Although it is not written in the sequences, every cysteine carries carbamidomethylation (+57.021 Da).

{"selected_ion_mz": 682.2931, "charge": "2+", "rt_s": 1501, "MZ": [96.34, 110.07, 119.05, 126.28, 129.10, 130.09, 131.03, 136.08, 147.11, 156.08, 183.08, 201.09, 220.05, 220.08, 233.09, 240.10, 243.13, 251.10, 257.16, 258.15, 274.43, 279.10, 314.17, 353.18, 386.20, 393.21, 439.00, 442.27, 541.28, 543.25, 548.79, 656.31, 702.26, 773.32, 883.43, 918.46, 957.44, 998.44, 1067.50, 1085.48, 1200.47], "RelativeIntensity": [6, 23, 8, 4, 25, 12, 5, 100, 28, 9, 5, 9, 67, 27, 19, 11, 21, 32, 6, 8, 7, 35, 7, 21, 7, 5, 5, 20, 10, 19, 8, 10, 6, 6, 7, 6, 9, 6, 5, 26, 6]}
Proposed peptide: YDSDNLDHEQK
How sure: very high
Lower-ranked matches: none in contention
Molecular formula: C56H82N16O24 | Monoisotopic mass: 1362.5688 Da | Matched intensity: 55% | Backbone bonds with an ion: 6 of 10 | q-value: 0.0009 | Protein match: LD01482p (Elmod, Q9VI65) | Precursor neutral mass: 1362.572 Da | Residues the ladder does not order: Y1-D2, N5-L6, H8-Q10
Matched peaks:
147.11 → y1
541.28 → y4
656.31 → y5
883.43 → y7
998.44 → y8
1085.48 → y9
543.25 → y9++
279.10 → b2
129.10 → y1-H2O
130.09 → y1-NH3
257.16 → y2-H2O
258.15 → y2-NH3
386.20 → y3-H2O
1067.50 → y9-H2O
251.10 → a2
110.07 → immonium H
136.08 → immonium Y

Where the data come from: Sample source (organism): Drosophila melanogaster. Recorded for this sample: material: flight muscle. For digestion, trypsin was used. The fragmentation method was HCD, and the measurements were made on Q Exactive HF.